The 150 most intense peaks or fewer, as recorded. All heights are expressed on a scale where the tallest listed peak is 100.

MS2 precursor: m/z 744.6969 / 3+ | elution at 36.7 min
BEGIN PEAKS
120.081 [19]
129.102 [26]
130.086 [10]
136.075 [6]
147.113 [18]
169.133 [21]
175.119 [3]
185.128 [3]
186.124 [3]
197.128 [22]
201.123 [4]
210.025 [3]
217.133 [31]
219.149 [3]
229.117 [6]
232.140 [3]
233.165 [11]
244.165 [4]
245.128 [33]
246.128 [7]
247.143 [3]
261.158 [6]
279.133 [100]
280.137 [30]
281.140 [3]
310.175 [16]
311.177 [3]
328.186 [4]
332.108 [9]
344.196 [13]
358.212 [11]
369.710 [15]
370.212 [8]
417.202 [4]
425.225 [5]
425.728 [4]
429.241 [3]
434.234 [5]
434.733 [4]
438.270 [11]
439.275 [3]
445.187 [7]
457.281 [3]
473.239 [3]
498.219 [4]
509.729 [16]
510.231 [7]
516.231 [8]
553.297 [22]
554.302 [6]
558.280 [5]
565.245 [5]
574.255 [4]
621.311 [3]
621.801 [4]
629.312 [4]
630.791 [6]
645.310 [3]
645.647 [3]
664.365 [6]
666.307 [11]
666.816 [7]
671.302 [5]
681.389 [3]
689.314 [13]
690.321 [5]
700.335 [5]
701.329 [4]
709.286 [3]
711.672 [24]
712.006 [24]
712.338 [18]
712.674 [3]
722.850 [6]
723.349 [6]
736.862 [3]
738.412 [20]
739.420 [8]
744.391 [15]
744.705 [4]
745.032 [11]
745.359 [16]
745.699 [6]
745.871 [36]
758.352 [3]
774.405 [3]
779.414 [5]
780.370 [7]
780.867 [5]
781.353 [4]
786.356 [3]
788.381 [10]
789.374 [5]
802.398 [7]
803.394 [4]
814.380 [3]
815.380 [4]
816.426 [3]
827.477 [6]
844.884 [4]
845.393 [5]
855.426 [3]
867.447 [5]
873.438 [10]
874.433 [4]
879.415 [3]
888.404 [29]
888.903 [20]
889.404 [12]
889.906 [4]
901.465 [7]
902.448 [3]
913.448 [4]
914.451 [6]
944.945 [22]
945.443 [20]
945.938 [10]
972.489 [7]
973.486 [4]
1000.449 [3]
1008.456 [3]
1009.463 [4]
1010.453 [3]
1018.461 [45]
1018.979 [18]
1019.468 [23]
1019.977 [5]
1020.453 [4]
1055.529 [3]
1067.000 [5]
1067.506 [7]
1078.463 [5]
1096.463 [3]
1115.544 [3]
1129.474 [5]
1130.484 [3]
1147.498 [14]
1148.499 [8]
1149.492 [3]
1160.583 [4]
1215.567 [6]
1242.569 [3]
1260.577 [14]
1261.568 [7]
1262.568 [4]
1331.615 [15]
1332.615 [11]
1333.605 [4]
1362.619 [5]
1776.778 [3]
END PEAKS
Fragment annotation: 147.113 y1 +K, 310.175 y2 +Y, 438.270 y3 +K, 553.297 y4 +D, 681.389 y5 +K, 738.412 y6 +G, 369.710 y6²⁺, 867.447 y7 +E, 434.234 y7²⁺, 509.729 y8²⁺ +C(triox), 1147.498 y9 +E, 574.255 y9²⁺, 1260.577 y10 +L, 630.791 y10²⁺, 1331.615 y11 +A, 666.307 y11²⁺, 722.850 y12²⁺ +I, 780.370 y13²⁺ +D, 844.884 y14²⁺ +E, 888.404 y15²⁺ +S, 944.945 y16²⁺ +I, 1067.000 y18²⁺ +PF, 711.672 y18³⁺, 197.128 b2 +VP, 344.196 b3 +F, 457.281 b4 +I, 788.381 b7 +SED, 901.465 b8 +I, 129.102 y1-H2O, 130.086 y1-NH3, 664.365 y5-NH3, 425.225 y7-H2O²⁺, 1000.449 y8-H2O, 1129.474 y9-H2O, 565.245 y9-H2O²⁺, 1242.569 y10-H2O, 1009.463 y17-H2O²⁺, 1776.778 b16-H2O, 169.133 a2, 185.128 internal-IA, 186.124 internal-GK, 201.123 internal-IS, 217.133 internal-PF-CO, 229.117 internal-DI, 233.165 internal-FI-CO, 245.128 internal-PF, 261.158 internal-FI, 332.108 internal-SED, 358.212 internal-PFI, 689.314 internal-PFISED, 120.081 immonium F, 136.075 immonium Y, 311.177 y2 iso1, 370.212 y6²⁺ iso1, 425.728 y7-H2O²⁺ iso1, 434.733 y7²⁺ iso1, 439.275 y3 iso1, 510.231 y8²⁺ iso1, 554.302 y4 iso1, 690.321 internal-PFISED iso1, 712.006 y18³⁺ iso1, 712.338 y18³⁺ iso2, 712.674 y18³⁺ iso3, 723.349 y12²⁺ iso1, 739.420 y6 iso1, 780.867 y13²⁺ iso1, 845.393 y14²⁺ iso1, 888.903 y15²⁺ iso1, 889.404 y15²⁺ iso2, 889.906 y15²⁺ iso3, 945.443 y16²⁺ iso1, 945.938 y16²⁺ iso2, 1067.506 y18²⁺ iso1, 1130.484 y9-H2O iso1, 1148.499 y9 iso1, 1149.492 y9 iso2, 1332.615 y11 iso1
Sequences that fit: {"VPFISEDIALEC(triox)EGKDKYK": 0.90}
Mods: trioxidation on C12
Elemental formula: C98H154N22O35S
Theoretical neutral mass: 2231.0668 Da
Explained intensity: 59%
Measured neutral mass: 2231.069 Da
Stretches of unproven order: none

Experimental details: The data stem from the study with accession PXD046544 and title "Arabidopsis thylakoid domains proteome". Material from Arabidopsis thaliana was analysed. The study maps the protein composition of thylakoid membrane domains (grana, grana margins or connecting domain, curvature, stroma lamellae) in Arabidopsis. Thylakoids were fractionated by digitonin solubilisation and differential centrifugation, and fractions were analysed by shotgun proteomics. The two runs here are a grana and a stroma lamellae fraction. Experimental condition: strain: Col-0; genotype: wild type; material: thylakoid stroma lamellae fraction. Proteolytic enzyme: trypsin. Instrument: Q Exactive; fragmentation: HCD.